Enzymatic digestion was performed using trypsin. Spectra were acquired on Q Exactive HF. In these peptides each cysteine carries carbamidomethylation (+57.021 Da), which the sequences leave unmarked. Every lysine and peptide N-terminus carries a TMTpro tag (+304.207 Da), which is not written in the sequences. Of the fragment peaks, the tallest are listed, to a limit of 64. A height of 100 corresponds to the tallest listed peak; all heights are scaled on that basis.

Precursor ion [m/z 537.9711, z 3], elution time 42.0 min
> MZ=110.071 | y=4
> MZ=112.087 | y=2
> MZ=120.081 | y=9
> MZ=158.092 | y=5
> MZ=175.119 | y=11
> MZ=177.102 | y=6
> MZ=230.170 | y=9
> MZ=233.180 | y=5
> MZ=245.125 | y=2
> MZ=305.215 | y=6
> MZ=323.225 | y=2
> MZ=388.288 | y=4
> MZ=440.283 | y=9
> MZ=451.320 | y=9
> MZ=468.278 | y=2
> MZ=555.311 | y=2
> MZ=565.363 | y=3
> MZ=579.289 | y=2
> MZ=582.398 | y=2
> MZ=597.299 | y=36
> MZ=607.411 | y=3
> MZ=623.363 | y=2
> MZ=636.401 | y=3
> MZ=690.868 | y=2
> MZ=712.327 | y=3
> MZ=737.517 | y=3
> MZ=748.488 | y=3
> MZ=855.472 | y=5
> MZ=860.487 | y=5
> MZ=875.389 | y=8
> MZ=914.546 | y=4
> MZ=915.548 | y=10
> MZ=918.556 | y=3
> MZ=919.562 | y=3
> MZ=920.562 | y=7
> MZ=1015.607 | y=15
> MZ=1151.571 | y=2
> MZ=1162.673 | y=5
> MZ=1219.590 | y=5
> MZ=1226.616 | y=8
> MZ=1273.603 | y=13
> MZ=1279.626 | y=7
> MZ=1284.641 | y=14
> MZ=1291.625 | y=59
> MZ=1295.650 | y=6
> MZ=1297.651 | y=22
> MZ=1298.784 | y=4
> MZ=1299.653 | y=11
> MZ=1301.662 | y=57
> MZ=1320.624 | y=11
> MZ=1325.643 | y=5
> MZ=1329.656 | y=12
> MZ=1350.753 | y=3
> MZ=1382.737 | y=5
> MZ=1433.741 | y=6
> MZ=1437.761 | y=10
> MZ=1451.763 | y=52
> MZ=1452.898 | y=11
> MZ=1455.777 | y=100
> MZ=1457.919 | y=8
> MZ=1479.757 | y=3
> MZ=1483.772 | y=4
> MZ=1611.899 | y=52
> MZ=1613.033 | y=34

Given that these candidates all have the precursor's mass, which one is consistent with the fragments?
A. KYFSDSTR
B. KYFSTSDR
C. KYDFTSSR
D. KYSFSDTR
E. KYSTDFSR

C, namely KYDFTSSR. Matched fragment ions of the b and y series: 5 for A, 5 for B, 8 for C, 5 for D and 6 for E.

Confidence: 0.99
Fragment annotation:
- y1, 175.119
- y5, 597.299
- y6, 712.327
- y7, 875.389
- b1, 737.517
- b3, 1015.607
- b4, 1162.673
- b6, 1350.753
- y1-NH3, 158.092
- y2-NH3, 245.125
- y5-H2O, 579.289
- b5-H2O^2, 623.363
- p, 1611.899
- R-NH3 immonium, 112.087
- F immonium, 120.081
- tag ion, 305.215